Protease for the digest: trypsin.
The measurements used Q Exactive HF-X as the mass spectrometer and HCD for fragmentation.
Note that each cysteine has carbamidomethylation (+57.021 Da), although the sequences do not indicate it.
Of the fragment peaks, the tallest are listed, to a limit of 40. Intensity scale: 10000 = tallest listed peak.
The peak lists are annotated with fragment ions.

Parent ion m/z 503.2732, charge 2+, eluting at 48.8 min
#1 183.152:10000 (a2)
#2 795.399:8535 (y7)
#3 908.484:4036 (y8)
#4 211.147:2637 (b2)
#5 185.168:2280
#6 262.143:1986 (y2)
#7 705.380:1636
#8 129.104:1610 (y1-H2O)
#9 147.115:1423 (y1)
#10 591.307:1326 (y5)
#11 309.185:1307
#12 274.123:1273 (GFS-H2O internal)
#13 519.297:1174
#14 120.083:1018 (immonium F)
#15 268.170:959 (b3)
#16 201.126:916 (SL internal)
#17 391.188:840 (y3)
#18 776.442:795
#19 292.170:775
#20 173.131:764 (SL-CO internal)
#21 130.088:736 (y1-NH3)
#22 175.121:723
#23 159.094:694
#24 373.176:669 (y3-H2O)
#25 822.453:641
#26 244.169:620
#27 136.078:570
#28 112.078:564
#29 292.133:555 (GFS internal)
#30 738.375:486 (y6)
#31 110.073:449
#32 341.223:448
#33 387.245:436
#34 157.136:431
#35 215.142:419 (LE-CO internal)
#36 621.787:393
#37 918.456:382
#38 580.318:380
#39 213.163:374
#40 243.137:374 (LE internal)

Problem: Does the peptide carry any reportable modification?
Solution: No, none.

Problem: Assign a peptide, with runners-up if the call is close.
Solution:
#1 PLGFSLEDK | 99%

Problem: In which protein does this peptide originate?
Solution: Putative tRNA (cytidine(34)-2'-O)-methyltransferase (trmL, A0A1D2K9R3, Brochothrix thermosphacta), residues 35 to 43.